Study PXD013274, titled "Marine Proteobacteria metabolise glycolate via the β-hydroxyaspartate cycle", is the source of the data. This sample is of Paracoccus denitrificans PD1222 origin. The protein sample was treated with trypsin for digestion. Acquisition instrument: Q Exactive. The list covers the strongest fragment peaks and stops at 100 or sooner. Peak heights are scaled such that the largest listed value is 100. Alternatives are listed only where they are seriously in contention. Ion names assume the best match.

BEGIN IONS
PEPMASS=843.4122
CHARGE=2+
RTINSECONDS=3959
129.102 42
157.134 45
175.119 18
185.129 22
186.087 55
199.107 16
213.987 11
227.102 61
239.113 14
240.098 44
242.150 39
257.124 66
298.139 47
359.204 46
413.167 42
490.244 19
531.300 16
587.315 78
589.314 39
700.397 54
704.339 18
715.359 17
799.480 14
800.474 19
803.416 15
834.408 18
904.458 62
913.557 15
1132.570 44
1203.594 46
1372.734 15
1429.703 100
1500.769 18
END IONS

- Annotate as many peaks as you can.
  y1 175.119, b2 186.087, PE-CO internal 199.107, PE internal 227.102, b3-H2O 239.113, b3-NH3 240.098, b3 257.124, APE internal 298.139, y3 359.204, PEAD internal 413.167, y4 490.244, y5 589.314, y6 704.339, y13++ 715.359, y7 803.416, precursor-H2O++ 834.408, y8 904.458, y10 1132.570, y11 1203.594, y13 1429.703

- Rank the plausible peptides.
  1) QGAPEADITVDVMPSR - very strong, 99%